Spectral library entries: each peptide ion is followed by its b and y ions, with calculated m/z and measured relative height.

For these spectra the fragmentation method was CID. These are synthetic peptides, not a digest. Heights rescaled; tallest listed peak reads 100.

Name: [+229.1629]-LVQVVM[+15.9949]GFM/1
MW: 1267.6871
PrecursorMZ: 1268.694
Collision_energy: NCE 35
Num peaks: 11
442.323 12 b2
501.184 2 y4
570.381 38 b3
600.252 1 y5
669.450 58 b4
699.320 1 y6
768.518 100 b5
827.379 3 y7
926.447 3 y8
972.575 2 b7
1119.643 6 b8

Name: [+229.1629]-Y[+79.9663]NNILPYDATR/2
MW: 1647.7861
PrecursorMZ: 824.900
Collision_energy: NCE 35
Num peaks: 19
276.167 1 y2
347.204 34 y3
462.231 6 y4
473.200 5 b1
587.243 6 b2
625.294 3 y5
701.286 19 b3
722.347 95 y6
814.370 17 b4
835.431 26 y7
927.454 100 b5
948.515 9 y8
1024.507 1 b6
1062.558 6 y9
1176.601 7 y10
1187.570 6 b7
1302.597 41 b8
1373.634 3 b9
1474.682 3 b10

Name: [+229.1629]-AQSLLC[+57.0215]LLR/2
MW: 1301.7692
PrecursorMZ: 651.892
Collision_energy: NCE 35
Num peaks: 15
288.203 6 y2
301.207 47 b1
401.287 19 y3
429.266 35 b2
516.298 37 b3
561.318 25 y4
629.382 88 b4
674.402 25 y5
742.466 100 b5
787.486 25 y6
874.518 79 y7
902.497 90 b6
1002.576 78 y8
1015.581 92 b7
1128.665 60 b8

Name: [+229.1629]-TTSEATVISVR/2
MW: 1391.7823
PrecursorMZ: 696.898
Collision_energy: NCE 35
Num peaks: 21
274.187 6 y2
287.190 12 y5^2
331.218 31 b1
361.219 11 y3
432.266 19 b2
437.753 6 y8^2
474.303 16 y4
519.298 19 b3
573.372 14 y5
648.340 100 b4
674.420 89 y6
719.377 36 b5
745.457 88 y7
820.425 70 b6
874.499 28 y8
919.493 80 b7
961.531 51 y9
1032.578 66 b8
1062.579 81 y10
1119.609 29 b9
1218.678 16 b10

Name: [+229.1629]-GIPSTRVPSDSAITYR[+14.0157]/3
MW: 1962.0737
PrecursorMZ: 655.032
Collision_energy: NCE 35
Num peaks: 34
189.135 2 y1
287.192 7 b1
352.198 2 y2
400.276 13 b2
421.258 13 b6^2
453.246 6 y3
470.793 3 b7^2
497.328 2 b3
512.259 3 y9^2
519.319 1 b8^2
561.793 1 y10^2
562.835 3 b9^2
566.330 4 y4
584.361 8 b4
620.348 100 b10^2
637.367 9 y5
639.844 28 y11^2
663.864 2 b11^2
685.408 4 b5
690.367 3 y12^2
699.383 11 b12^2
724.399 45 y6
733.884 2 y13^2
755.925 11 b13^2
782.410 78 y14^2
806.449 15 b14^2
838.952 2 y15^2
839.426 8 y7
841.509 4 b6
887.980 7 b15^2
926.458 3 y8
1023.511 14 y9
1122.579 3 y10
1124.662 1 b9

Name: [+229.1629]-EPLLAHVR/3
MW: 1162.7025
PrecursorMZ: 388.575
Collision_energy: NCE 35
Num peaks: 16
175.119 6 y1
206.127 31 y3^2
241.645 29 y4^2
274.187 19 y2
298.187 29 y5^2
359.213 19 b1
403.256 9 y7^2
411.246 58 y3
445.768 13 b6^2
456.266 30 b2
482.283 97 y4
495.303 4 b7^2
569.350 100 b3
595.367 31 y5
682.434 30 b4
753.471 12 b5

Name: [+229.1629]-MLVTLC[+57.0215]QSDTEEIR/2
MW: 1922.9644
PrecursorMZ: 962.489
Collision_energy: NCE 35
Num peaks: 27
288.203 15 y2
361.211 37 b1
417.246 12 y3
474.295 67 b2
546.288 7 y4
573.363 70 b3
647.336 96 y5
674.411 44 b4
676.312 2 y11^2
762.363 12 y6
782.388 5 y13^2
787.495 37 b5
849.395 25 y7
947.526 17 b6
977.453 11 y8
1075.584 16 b7
1137.484 62 y9
1162.616 11 b8
1250.568 36 y10
1277.643 70 b9
1351.616 100 y11
1378.691 6 b10
1450.684 42 y12
1507.733 11 b11
1563.768 35 y13
1636.776 25 b12
1749.860 11 b13

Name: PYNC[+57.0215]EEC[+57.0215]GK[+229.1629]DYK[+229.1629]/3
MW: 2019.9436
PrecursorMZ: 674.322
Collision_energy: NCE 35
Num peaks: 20
261.123 6 b2
375.166 7 b3
376.276 12 y1
506.316 8 y4^2
535.197 29 b4
539.339 26 y2
614.842 39 y6^2
654.366 28 y3
664.240 6 b5
679.363 6 y7^2
684.300 8 b9^2
741.813 16 b10^2
743.884 24 y8^2
793.282 7 b6
823.345 5 b11^2
823.900 40 y9^2
880.921 100 y10^2
953.313 3 b7
962.453 17 y11^2
1010.334 2 b8

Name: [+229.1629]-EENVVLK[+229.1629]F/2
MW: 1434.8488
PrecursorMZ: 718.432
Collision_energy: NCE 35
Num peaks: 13
359.213 10 b1
488.255 16 b2
523.344 21 y2
602.298 17 b3
635.892 100 b7^2
636.428 66 y3
701.367 27 b4
735.497 24 y4
800.435 21 b5
834.565 9 y5
913.519 18 b6
948.608 14 y6
1077.651 13 y7

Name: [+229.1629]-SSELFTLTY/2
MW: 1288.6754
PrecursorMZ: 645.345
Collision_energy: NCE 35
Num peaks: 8
283.129 53 y2
396.213 5 y3
497.261 16 y4
533.277 16 b3
793.429 32 b5
894.477 26 b6
1007.561 100 b7
1108.609 11 b8

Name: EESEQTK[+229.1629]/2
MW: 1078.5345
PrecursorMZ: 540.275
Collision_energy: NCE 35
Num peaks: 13
259.092 9 b2
346.124 4 b3
367.716 6 y4^2
376.276 100 y1
411.232 27 y5^2
475.167 8 b4
477.323 93 y2
603.226 9 b5
605.382 46 y3
704.273 15 b6
734.425 5 y4
821.457 22 y5
950.499 3 y6

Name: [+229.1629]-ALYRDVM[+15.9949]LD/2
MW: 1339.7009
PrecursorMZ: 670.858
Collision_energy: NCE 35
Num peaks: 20
247.129 5 y2
301.207 9 b1
367.232 5 b4^2
394.164 15 y3
414.291 9 b2
424.745 62 b5^2
474.279 8 b6^2
493.233 6 y4
520.758 3 y8^2
547.797 33 b7^2
577.355 18 b3
604.339 100 b8^2
608.260 12 y5
733.456 11 b4
764.361 15 y6
848.483 24 b5
927.424 13 y7
947.551 25 b6
1040.508 10 y8
1094.587 4 b7

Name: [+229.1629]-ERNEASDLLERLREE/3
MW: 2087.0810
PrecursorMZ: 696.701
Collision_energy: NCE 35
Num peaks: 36
258.161 1 b2^2
315.182 2 b3^2
351.698 19 y5^2
359.213 5 b1
379.703 7 b4^2
415.222 2 b5^2
416.220 3 y6^2
433.204 3 y3
458.738 2 b6^2
472.762 3 y7^2
515.314 7 b2
516.251 56 b7^2
529.304 100 y8^2
546.288 11 y4
572.793 8 b8^2
586.817 15 y9^2
629.357 11 b3
630.333 7 y10^2
665.852 29 y11^2
702.389 3 y5
730.373 5 y12^2
758.399 11 b4
771.907 7 b11^2
787.394 11 y13^2
828.449 5 b12^2
829.437 3 b5
831.432 2 y6
865.445 8 y14^2
906.500 4 b13^2
916.469 3 b6
944.516 2 y7
971.021 4 b14^2
1031.495 55 b7
1057.600 4 y8
1144.580 1 b8
1386.706 4 b10